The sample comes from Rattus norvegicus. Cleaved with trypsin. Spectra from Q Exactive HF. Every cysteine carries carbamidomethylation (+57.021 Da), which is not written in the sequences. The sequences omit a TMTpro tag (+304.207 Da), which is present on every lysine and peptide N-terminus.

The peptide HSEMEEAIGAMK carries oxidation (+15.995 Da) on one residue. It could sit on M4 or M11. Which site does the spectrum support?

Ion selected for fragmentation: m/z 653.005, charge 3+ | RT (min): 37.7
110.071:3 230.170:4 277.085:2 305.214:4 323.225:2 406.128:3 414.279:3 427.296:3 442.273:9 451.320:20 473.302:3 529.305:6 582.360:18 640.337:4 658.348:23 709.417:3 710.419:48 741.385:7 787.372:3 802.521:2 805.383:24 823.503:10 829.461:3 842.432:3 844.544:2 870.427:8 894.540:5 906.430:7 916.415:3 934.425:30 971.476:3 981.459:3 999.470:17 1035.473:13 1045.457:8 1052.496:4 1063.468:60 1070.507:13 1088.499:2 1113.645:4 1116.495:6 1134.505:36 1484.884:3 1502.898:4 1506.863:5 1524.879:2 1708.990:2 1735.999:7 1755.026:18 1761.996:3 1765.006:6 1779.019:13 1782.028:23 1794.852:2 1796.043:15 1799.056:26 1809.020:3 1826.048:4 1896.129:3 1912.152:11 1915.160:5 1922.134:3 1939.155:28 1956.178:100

The fragment evidence, y4 at 710.419, b6 at 1063.468 and b7 at 1134.505, agrees with M4 but not with M11. The modification is located at M4, i.e. HSEM[Oxidation]EEAIGAMK.

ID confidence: 99%
What each peak is: 110.071 -> H immonium | 277.085 -> int. EM[Oxidation] | 305.214 -> cleaved tag | 406.128 -> int. EM[Oxidation]E | 414.279 -> a1 | 442.273 -> b1 | 451.320 -> y1 | 529.305 -> b2 | 582.360 -> y2 | 640.337 -> b3-H2O | 658.348 -> b3 | 710.419 -> y4 | 741.385 -> b4-CH4SO | 787.372 -> b4-H2O | 805.383 -> b4 | 823.503 -> y5 | 870.427 -> b5-CH4SO | 894.540 -> y6 | 906.430 -> a5 | 916.415 -> b5-H2O | 934.425 -> b5 | 999.470 -> b6-CH4SO | 1035.473 -> a6 | 1045.457 -> b6-H2O | 1063.468 -> b6 | 1070.507 -> b7-CH4SO | 1116.495 -> b7-H2O | 1134.505 -> b7